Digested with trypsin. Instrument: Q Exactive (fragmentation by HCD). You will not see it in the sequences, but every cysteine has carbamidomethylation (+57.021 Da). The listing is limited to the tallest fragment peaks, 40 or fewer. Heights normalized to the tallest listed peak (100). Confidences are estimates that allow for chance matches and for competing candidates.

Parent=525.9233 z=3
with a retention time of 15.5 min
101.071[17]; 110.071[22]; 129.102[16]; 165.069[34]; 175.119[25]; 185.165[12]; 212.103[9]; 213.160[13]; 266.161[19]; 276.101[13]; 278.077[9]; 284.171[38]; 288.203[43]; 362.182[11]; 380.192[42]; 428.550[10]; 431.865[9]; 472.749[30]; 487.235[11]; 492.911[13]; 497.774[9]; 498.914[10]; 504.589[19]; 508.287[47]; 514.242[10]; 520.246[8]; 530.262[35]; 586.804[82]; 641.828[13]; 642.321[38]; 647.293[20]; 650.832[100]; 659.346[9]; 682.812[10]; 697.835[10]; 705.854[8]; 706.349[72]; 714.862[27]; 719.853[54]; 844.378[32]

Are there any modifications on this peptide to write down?
Affirmative: oxidation on M1.

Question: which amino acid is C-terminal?
Arginine (R)

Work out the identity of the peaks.
175.12 y1, 288.20 y2, 659.35 y5, 472.75 y7++, 530.26 y8++, 586.80 y9++, 650.83 y10++, 714.86 y11++, 276.10 b2, 642.32 y5-NH3, 641.83 y10-H2O++, 705.85 y11-H2O++, 706.35 y11-NH3++, 212.10 b2-CH4SO, 504.59 p-CH4SO+++, 520.25 p-NH3+++, 101.07 immonium Q

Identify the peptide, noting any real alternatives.
1) M[+15.9949]QQLDRENQELR | 99%

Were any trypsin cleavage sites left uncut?
Uncut after R6; total 1.

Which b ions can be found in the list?
b2.